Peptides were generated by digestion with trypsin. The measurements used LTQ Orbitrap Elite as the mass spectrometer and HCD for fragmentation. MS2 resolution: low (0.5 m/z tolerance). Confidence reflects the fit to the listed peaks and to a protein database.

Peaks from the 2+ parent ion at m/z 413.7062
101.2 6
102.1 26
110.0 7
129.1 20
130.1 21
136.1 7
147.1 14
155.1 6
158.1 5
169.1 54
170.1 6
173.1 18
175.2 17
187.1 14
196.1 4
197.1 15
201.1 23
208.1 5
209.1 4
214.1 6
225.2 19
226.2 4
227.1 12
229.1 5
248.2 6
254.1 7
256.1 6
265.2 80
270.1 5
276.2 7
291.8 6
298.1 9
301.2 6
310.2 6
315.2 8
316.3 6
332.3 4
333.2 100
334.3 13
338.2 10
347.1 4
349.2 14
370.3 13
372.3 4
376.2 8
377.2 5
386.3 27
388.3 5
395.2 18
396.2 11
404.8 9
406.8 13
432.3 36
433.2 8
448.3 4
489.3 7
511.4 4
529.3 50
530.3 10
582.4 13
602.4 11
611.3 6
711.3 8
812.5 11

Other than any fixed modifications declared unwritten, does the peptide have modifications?
Yep: cyclisation to pyroglutamate on the N-terminus.

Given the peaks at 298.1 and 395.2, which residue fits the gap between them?
Delta = 97.1; match: proline (P) (residue mass 97.1).

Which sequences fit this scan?
(pyro)-QGEPVGTR (0.99)

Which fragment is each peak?
158.1 = y1-NH3; 169.1 = b2; 175.2 = y1; 265.2 = y5²⁺; 270.1 = a3; 276.2 = y2; 298.1 = b3; 315.2 = y3-H2O; 333.2 = y3; 395.2 = b4; 404.8 = p-H2O²⁺; 432.3 = y4; 433.2 = y4 13C; 511.4 = y5-H2O; 529.3 = y5; 530.3 = y5 13C

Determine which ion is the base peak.
The peak at m/z 333.2 belongs to y3, i.e. the last 3 residues (GTR), charge 1+.

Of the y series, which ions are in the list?
y1, y2, y3, y4 and y5.

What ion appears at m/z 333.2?
m/z: 333.2 | Ion: y3 | Description: the last 3 residues (GTR), charge 1+

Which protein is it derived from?
Large ribosomal subunit protein uL14 (rplN, Q72CH0, Nitratidesulfovibrio vulgaris), residues 90 to 97.